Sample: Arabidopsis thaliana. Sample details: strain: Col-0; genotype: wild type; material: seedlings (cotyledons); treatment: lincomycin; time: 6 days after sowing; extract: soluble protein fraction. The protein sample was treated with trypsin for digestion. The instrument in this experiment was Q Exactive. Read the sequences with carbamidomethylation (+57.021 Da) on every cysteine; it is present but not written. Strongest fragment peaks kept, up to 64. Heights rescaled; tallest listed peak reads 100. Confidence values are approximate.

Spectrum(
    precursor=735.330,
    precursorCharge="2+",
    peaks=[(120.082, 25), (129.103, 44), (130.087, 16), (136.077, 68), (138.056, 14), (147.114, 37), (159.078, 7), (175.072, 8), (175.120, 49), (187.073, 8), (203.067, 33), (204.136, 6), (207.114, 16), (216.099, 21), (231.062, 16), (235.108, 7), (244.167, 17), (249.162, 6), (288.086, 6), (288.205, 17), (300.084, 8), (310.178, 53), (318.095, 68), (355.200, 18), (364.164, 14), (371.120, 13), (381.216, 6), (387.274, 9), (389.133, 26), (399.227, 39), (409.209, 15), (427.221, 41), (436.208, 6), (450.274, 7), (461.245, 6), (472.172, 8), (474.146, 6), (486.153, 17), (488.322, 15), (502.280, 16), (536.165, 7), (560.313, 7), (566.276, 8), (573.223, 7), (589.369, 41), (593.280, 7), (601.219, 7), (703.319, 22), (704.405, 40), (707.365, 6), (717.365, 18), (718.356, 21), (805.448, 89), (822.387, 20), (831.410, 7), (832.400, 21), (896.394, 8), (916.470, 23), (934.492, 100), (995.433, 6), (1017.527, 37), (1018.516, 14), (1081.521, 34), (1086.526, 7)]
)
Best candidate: SDDAM[Oxidation]ETDTTVLR (confident)
Modified residues: oxidation on M5
Formula: C57H96N16O27S
Calculated monoisotopic mass: 1468.6352 Da
Explained intensity: 48%
Cleavages seen: 11 of 12
Measured neutral mass: 1468.645 Da
Order not shown by the fragments: S1-D2
Annotated peaks:
175.120  y1+
288.205  y2+
387.274  y3+
488.322  y4+
589.369  y5+
704.405  y6+
805.448  y7+
934.492  y8+
1081.521  y9+
203.067  b2+
318.095  b3+
389.133  b4+
536.165  b5+
916.470  y8-H2O+
1017.527  y9-CH4SO+
300.084  b3-H2O+
371.120  b4-H2O+
472.172  b5-CH4SO+
175.072  a2+
159.078  int(DA-CO)
187.073  int(DA)
231.062  int(DD)